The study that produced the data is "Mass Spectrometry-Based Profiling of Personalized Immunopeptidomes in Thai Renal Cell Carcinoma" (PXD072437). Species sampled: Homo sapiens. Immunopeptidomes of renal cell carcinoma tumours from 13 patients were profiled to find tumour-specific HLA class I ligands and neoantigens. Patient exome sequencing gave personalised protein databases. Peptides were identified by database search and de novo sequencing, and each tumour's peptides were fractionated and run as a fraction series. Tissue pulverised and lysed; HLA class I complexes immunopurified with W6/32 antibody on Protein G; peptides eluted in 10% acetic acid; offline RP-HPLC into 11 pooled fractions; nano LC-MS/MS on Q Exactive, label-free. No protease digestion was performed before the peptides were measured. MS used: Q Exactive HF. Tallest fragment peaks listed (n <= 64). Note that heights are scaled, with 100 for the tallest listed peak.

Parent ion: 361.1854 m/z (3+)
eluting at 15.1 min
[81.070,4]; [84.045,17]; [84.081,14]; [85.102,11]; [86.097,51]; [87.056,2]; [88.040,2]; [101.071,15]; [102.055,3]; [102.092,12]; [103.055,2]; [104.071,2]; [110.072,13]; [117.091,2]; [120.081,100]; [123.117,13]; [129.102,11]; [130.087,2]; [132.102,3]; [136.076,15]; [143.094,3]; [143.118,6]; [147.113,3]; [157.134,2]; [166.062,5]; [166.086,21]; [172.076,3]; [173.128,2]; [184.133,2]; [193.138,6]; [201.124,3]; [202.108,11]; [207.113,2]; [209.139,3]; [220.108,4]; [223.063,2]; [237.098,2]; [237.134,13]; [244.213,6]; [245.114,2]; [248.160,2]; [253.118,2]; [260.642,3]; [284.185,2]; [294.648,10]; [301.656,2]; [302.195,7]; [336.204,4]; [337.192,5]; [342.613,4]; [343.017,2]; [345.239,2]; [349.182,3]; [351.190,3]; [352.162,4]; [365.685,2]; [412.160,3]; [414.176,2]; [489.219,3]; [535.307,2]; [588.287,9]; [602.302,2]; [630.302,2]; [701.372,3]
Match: VHVHDLQSF (prob. 99%)
Modifications: none; Calculated mass: 1080.5352 Da; Precursor mass error: -0.8 ppm; Backbone bonds with an ion: 6 of 8; Residues whose order the peaks leave open: V1-H2, H4-D5
Peak assignments:
imm Q-17: 84.045
imm L/I: 86.097
imm D: 88.040
imm Q: 101.071
imm H: 110.072
imm F: 120.081
y1: 166.086
a2: 209.139
b2: 237.134
y2: 253.118
b5^2: 294.648
b3: 336.204
b6^2: 351.190
VHD internal: 352.162
HVHD internal: 489.219
b5: 588.287
b6: 701.372